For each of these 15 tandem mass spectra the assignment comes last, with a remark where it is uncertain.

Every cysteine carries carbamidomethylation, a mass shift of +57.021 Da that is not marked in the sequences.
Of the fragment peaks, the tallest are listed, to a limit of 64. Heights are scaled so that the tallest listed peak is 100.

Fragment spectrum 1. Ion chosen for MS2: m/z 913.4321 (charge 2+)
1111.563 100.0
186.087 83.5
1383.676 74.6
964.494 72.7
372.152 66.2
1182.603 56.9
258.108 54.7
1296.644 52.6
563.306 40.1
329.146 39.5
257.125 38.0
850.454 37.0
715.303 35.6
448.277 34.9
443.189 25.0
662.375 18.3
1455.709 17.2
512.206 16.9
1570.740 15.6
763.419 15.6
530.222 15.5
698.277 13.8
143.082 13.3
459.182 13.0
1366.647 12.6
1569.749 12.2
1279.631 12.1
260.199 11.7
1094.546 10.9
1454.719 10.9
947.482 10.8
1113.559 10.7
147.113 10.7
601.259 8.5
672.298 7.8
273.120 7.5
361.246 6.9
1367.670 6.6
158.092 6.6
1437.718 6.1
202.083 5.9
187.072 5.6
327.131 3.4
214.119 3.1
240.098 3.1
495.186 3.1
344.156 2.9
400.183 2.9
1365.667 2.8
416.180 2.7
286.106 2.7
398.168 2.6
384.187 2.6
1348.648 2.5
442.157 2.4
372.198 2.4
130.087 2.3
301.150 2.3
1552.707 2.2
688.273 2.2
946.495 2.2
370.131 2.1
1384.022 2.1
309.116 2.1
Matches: no peptide assigned
Measured neutral mass: 1824.850 Da

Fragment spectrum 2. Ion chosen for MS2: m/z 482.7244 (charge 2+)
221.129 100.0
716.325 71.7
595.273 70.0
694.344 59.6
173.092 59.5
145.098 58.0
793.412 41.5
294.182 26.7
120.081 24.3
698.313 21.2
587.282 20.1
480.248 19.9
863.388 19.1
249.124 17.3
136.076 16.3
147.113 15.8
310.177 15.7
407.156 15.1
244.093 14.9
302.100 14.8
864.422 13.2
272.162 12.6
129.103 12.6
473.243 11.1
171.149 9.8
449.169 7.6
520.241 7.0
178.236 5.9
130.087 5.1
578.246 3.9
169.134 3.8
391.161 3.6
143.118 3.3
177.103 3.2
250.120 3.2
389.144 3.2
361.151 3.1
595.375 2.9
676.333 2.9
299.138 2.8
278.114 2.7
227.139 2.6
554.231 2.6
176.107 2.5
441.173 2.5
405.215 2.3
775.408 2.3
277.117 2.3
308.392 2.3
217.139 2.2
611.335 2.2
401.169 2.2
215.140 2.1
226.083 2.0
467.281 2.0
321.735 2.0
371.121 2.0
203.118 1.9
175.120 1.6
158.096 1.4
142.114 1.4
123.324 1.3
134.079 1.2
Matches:
1) TFENYYK [almost certain, 98%]
PTMs: none
Measured neutral mass: 963.434 Da
Peak annotations:
120.081  immonium F
129.103  y1-H2O
130.087  y1-NH3
136.076  immonium Y
147.113  y1
221.129  a2
249.124  b2
310.177  y2
389.144  internal-ENY-H2O
391.161  internal-FEN
407.156  internal-ENY
473.243  y3
587.282  y4
698.313  y5-H2O
716.325  y5
863.388  y6

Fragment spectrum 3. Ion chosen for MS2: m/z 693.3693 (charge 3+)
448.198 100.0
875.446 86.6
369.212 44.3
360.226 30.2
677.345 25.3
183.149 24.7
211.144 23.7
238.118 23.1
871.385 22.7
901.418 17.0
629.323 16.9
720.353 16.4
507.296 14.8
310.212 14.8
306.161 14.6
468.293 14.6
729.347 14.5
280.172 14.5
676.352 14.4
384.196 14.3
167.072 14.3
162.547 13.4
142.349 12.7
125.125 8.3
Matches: no reliable match
Measured neutral mass: 2077.086 Da

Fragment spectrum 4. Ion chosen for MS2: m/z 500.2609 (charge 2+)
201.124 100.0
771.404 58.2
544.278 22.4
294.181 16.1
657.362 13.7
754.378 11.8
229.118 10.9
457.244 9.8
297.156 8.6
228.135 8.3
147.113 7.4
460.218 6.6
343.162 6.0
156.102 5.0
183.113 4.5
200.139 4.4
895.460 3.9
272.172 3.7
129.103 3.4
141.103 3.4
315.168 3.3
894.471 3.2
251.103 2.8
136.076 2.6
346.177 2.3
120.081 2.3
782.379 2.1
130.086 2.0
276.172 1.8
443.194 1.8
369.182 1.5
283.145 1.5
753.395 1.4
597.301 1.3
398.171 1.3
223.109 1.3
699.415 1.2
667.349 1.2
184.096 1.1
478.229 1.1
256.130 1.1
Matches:
1) DINLSYFK [highly likely, 95%]
PTMs: none
Measured neutral mass: 998.507 Da
Peak annotations:
120.081  immonium F
129.103  y1-H2O
130.086  y1-NH3
136.076  immonium Y
147.113  y1
200.139  internal-IN-CO
201.124  a2
223.109  internal-SY-CO
228.135  internal-IN
229.118  b2
251.103  internal-SY
276.172  y2-H2O
294.181  y2
315.168  a3
343.162  b3
398.171  internal-SYF
457.244  y3
478.229  internal-NLSY
544.278  y4
657.362  y5
753.395  y6-H2O
754.378  y6-NH3
771.404  y6

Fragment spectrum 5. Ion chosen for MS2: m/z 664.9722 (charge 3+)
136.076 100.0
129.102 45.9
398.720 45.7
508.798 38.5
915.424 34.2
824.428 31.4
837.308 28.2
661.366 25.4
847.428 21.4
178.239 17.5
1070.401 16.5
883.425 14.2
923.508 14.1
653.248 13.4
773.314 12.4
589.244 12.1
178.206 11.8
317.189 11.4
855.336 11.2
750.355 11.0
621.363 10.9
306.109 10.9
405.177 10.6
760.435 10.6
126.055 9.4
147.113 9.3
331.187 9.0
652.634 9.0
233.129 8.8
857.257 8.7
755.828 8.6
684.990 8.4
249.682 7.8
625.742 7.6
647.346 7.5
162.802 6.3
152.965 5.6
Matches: none found
Measured neutral mass: 1991.895 Da

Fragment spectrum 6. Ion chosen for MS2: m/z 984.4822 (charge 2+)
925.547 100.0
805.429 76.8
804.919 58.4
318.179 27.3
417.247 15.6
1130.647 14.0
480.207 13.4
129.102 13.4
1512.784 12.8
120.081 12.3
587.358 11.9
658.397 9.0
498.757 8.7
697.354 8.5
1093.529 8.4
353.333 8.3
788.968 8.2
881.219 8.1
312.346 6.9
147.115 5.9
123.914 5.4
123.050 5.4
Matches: no peptide assigned
Measured neutral mass: 1966.950 Da

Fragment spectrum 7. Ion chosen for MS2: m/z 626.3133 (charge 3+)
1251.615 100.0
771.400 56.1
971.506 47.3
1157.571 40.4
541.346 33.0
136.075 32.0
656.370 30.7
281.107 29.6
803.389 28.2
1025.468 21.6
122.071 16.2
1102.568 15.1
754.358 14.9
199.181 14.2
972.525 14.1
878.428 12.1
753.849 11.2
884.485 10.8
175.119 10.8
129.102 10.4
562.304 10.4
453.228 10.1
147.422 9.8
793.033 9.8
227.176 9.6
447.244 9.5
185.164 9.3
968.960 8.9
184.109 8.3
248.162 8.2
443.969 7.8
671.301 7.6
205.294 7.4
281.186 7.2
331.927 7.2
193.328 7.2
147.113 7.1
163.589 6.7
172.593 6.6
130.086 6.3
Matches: no confident match
Measured neutral mass: 1875.918 Da

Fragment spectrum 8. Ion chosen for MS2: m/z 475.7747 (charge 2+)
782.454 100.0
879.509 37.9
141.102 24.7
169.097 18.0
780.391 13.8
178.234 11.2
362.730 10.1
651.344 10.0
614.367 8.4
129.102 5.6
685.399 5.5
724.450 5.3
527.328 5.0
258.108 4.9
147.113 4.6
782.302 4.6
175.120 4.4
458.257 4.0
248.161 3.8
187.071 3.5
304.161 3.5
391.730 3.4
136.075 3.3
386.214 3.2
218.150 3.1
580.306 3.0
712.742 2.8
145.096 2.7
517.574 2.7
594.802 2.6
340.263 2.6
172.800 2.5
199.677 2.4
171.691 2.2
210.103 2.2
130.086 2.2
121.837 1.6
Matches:
1) APPASPALAR [highly likely, 95%]
PTMs: none
From protein: Huntington interacting protein related 1 isoform X1 (LOC113501983, A0A7E5WEL9)
Measured neutral mass: 949.535 Da
Peak annotations:
141.102  a2
169.097  b2
175.120  y1
391.730  y8++
527.328  y5
614.367  y6
685.399  y7
782.454  y8
879.509  y9

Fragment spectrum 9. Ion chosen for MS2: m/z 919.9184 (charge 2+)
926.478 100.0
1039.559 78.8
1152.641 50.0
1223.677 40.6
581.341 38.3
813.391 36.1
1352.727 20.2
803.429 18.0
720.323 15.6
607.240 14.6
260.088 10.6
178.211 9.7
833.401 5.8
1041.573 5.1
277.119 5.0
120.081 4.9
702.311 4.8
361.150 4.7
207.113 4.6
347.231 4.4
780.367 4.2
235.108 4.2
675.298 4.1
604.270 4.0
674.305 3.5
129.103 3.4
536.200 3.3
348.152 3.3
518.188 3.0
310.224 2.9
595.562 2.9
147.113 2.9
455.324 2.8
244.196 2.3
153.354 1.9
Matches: no confident match
Measured neutral mass: 1837.822 Da

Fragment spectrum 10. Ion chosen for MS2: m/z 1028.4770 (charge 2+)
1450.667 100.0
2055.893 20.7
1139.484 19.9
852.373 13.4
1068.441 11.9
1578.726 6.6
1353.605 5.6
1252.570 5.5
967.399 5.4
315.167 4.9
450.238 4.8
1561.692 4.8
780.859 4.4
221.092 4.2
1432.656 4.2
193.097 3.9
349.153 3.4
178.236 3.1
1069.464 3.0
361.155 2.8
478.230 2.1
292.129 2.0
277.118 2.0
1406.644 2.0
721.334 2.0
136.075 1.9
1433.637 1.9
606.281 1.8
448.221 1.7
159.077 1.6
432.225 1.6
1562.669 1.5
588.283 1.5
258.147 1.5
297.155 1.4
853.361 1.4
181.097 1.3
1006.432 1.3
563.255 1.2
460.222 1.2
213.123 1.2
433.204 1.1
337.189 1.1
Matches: unidentified
Measured neutral mass: 2054.939 Da

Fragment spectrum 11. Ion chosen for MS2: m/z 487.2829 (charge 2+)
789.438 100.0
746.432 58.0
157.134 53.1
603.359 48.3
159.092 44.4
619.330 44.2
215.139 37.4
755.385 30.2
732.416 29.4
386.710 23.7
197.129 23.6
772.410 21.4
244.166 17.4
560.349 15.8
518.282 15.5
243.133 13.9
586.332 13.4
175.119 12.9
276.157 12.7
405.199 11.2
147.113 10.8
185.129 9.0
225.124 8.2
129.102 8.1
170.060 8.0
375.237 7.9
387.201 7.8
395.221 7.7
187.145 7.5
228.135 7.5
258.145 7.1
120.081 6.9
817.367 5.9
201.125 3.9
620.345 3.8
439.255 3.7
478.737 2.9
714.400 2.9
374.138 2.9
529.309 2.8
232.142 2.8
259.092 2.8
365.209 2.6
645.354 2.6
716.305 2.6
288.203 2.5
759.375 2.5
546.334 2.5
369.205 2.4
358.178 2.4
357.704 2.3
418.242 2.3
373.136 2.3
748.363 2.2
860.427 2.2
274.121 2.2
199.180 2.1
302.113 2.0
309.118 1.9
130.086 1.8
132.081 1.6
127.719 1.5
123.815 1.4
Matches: none found
Measured neutral mass: 972.551 Da

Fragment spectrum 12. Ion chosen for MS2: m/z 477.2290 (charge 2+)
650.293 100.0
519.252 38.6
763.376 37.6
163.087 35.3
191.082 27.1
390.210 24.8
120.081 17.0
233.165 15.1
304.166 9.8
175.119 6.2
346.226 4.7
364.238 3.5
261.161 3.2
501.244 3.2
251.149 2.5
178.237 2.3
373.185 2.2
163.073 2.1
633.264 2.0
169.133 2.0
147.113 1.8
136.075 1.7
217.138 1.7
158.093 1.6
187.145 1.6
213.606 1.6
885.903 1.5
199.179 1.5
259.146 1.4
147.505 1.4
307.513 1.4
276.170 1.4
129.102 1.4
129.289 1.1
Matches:
1) FKNEMER [about even, 40%]
2) none of these [about even, 60%]
Measured neutral mass: 952.443 Da
Peak annotations:
120.081  immonium F
158.093  y1-NH3
175.119  y1
259.146  b2-NH3
276.170  b2
304.166  y2
373.185  b3-NH3
390.210  b3
501.244  b4-H2O
519.252  b4
633.264  b5-NH3
650.293  b5

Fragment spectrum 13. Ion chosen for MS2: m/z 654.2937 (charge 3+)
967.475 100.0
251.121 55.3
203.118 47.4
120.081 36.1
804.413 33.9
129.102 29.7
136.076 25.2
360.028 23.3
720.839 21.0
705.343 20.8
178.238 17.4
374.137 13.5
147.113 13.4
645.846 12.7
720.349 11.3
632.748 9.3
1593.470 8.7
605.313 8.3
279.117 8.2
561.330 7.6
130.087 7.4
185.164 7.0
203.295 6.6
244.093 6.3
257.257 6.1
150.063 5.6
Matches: none found
Measured neutral mass: 1959.859 Da

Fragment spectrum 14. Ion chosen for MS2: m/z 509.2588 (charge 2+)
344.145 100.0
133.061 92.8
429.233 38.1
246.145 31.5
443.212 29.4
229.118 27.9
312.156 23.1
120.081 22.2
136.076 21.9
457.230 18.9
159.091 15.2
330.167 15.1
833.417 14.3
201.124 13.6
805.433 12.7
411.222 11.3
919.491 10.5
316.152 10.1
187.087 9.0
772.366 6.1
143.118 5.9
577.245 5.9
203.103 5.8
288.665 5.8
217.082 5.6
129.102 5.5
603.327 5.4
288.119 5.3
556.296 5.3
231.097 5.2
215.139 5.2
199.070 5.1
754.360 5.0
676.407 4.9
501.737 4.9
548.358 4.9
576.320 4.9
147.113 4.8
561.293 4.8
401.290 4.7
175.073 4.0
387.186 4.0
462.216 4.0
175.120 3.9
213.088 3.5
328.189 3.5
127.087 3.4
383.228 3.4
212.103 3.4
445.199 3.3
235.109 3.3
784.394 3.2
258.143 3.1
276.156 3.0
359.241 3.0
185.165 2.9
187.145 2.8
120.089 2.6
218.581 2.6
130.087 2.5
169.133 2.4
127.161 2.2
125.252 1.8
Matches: unknown
Measured neutral mass: 1016.503 Da

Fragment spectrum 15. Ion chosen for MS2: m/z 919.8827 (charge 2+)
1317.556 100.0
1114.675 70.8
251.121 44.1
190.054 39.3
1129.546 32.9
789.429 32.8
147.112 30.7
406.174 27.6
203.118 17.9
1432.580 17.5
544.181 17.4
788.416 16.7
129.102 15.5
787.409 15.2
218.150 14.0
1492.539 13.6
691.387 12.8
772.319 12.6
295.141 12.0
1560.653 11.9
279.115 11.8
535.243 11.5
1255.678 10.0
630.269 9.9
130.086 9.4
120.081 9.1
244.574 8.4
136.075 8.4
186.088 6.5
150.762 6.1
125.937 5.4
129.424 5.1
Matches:
1) (ac)-M(ox)WNPNAM(ox)DNRQMEK [about even, 40%]
2) (ac)-M(ox)WNPNAMDNRQM(ox)EK [less likely, 10%]
3) none of these [about even, 50%]
The fragments leave the site open.
Measured neutral mass: 1837.751 Da
Peak annotations for the leading candidate:
129.102  y1-H2O
130.086  y1-NH3
147.112  y1
190.054  b1
772.319  b6
1432.580  b11

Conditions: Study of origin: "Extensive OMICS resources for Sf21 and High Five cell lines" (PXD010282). The study's record names Spodoptera frugiperda and Trichoplusia ni. The digest was prepared with trypsin. These are deconvoluted peaks, so an ion of higher charge, the precursor included, can appear at its 1+ m/z.